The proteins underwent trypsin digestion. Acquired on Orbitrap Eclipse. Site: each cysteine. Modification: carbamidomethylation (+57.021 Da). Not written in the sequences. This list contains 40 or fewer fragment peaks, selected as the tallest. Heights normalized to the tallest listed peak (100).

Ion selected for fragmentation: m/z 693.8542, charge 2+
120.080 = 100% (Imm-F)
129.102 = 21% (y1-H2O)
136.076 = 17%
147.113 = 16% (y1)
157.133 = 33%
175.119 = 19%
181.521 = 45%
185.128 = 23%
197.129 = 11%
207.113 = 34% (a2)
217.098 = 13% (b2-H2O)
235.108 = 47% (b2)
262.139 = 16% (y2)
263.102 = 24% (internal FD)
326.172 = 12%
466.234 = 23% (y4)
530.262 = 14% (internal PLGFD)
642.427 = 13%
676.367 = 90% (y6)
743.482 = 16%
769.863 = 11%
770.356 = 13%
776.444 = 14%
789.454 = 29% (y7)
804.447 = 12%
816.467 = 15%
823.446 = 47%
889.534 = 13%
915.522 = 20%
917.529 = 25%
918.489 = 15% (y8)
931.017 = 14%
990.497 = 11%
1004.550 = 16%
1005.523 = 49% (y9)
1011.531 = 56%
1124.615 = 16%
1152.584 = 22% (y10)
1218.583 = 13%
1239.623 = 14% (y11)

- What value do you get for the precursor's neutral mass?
  A neutral mass of 1385.694 Da follows from (m/z − 1.00728) × 2.

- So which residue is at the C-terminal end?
  Lysine, symbol K.

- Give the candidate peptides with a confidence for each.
  * FSFSELPLGFDK, almost certain

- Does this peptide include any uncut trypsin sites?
  Zero.

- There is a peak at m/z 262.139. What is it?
  The signal at m/z 262.139 is annotated y2: the last 2 residues (DK), charge 1+.

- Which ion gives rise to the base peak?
  What appears at m/z 120.080 is Imm-F, namely the immonium ion of phenylalanine.